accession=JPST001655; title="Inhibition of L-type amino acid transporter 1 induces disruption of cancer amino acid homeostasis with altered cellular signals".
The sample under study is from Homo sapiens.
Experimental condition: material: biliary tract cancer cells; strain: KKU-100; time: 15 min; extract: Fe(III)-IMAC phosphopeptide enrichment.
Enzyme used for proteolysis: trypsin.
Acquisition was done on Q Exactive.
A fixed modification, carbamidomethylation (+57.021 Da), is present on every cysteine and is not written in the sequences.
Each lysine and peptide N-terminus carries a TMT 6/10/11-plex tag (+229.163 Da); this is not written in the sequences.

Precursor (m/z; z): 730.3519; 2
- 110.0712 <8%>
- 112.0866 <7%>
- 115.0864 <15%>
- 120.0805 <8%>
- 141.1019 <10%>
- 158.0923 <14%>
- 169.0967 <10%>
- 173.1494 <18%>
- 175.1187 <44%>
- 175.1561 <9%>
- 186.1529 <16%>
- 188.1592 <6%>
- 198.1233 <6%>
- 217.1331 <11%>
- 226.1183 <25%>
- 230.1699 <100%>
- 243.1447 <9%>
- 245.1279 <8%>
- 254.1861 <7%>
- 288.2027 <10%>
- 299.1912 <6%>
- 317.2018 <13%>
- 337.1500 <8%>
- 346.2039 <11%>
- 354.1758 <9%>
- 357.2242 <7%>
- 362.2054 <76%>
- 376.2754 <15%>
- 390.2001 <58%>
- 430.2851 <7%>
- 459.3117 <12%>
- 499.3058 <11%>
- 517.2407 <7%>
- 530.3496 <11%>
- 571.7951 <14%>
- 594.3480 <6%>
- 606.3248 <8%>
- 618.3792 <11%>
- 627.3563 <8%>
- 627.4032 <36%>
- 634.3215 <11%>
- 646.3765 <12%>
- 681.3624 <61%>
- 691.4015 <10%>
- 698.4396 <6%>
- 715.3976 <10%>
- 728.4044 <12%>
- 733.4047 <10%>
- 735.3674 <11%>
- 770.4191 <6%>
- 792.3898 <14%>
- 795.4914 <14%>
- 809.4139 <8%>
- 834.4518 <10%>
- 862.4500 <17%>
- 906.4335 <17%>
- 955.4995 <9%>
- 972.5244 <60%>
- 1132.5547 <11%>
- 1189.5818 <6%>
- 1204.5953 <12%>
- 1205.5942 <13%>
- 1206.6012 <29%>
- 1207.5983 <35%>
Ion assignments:
y1 +R: 175.1187
y2 +I: 288.2027
b1 +C: 390.2001
b3 +PF: 634.3215
b4 +T: 735.3674
b5 +G: 792.3898
b6 +N: 906.4335
y1-NH3: 158.0923
y3-H3PO4: 357.2242
y6-H3PO4: 627.3563
y7-H3PO4: 728.4044
y9-H3PO4: 972.5244
a1: 362.2054
a3: 606.3248
precursor-H3PO4^2: 681.3624
internal PFTGN: 517.2407
immonium R-NH3: 112.0866
immonium F: 120.0805
whole tag: 230.1699
ID: CPFTGNVS(+79.97)IR (0.99)
Modified residues: phosphorylation on S8; Precursor error: -0.1 ppm; Bond coverage: 7 of 9; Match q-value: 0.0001; Protein's organism: Homo sapiens; Measured neutral mass: 1458.689 Da; Order taken from the database: P2-F3, V7-S8